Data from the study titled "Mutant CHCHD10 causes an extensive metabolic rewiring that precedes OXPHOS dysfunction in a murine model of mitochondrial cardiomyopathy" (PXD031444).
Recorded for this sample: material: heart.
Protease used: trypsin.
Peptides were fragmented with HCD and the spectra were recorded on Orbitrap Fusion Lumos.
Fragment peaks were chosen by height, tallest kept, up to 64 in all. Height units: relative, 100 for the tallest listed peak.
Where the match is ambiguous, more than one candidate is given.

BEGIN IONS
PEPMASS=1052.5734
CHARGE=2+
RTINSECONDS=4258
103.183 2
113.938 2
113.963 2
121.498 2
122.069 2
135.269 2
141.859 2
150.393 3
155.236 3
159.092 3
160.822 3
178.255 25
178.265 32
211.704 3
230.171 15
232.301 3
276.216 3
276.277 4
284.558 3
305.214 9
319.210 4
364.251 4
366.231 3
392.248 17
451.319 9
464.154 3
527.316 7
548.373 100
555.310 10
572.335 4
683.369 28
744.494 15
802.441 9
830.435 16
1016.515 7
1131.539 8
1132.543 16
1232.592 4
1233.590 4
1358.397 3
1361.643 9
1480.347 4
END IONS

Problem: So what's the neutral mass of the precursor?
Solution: (m/z − 1.00728) × 2 = 2103.132 Da.

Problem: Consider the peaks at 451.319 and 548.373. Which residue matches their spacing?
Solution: The spacing comes out at 97.054. That corresponds to proline (P), residue mass 97.053.

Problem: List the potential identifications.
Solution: (tmtpro)-SYQFWDTQPVPK(tmtpro)
Conf.: confident

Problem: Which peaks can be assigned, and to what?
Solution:
m/z 548.37: y2
m/z 683.37: b3
m/z 392.25: b1
m/z 830.44: b4
m/z 744.49: y4
m/z 555.31: b2
m/z 305.21: tag ion
m/z 802.44: a4
m/z 451.32: y1
m/z 1131.54: b6
m/z 1016.52: b5
m/z 527.32: a2
m/z 1233.59: b7 13C
m/z 1232.59: b7
m/z 364.25: a1
m/z 159.09: W immonium

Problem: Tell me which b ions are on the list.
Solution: b1, b2, b3, b4, b5, b6 and b7.